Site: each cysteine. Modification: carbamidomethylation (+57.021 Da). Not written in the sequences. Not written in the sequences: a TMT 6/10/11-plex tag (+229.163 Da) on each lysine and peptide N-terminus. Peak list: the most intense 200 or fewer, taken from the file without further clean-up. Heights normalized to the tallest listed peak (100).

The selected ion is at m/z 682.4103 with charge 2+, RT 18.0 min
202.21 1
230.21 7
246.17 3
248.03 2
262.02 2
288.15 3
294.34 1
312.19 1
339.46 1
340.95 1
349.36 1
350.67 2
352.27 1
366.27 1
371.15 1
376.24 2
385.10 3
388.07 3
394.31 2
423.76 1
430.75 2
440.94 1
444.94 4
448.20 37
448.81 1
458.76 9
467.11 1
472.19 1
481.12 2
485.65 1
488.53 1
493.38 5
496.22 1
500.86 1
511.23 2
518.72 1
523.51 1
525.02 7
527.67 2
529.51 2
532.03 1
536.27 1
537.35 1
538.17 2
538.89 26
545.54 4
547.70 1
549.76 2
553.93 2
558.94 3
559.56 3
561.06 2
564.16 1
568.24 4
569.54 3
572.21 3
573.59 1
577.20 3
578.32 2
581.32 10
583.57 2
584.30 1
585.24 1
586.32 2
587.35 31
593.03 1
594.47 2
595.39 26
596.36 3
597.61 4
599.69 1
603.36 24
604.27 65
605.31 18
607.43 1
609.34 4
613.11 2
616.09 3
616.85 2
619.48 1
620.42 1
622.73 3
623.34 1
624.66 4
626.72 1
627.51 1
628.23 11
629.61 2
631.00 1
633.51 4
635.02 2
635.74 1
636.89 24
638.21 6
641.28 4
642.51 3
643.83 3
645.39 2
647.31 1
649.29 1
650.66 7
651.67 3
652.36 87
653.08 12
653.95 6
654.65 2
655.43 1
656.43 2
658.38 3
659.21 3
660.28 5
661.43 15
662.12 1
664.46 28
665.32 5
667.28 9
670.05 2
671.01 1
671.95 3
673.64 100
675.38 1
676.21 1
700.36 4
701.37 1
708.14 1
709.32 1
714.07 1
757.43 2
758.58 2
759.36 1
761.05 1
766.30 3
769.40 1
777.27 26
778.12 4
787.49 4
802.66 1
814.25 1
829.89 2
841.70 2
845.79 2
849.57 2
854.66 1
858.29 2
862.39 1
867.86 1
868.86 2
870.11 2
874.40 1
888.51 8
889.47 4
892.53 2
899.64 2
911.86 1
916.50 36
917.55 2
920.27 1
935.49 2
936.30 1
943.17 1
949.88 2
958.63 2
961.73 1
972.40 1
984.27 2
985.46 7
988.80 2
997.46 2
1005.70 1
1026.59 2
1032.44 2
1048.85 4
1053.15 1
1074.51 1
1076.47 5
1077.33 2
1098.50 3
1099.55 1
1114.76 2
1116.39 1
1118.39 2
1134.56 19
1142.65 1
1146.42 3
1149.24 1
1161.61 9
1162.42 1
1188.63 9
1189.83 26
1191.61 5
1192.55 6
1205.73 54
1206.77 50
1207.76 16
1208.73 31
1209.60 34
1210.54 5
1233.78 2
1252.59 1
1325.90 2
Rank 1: KLSECLR (prob. 95%)
Mods: only the fixed ones; Chemical formula: C53[13C]8H108N14[15N]2O16S; Calculated monoisotopic mass: 1362.8059 Da; Explained intensity: 32%; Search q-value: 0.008
Identified fragments: 288.15 y2, 448.20 y3, 458.76 b4++, 538.89 b5++, 577.20 y4, 587.35 b1, 595.39 b6++, 664.46 y5, 665.32 y5 13C, 673.64 prec-H2O++, 700.36 b2, 701.37 b2 13C, 777.27 y6, 778.12 y6 13C, 787.49 b3, 899.64 b4-NH3, 916.50 b4, 917.55 b4 13C, 1076.47 b5, 1077.33 b5 13C, 1161.61 a6, 1189.83 b6

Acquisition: Organisms in this study: Homo sapiens and Mus musculus. Sample conditions: material: sorted blood reticulocytes; method: TMT multiplexed, SPS-MS3 with FAIMS; fraction: BPRP fraction 01. The proteins underwent trypsin digestion. Method used for fragmentation: CID. The fragment scans are low resolution (about ±0.5 m/z).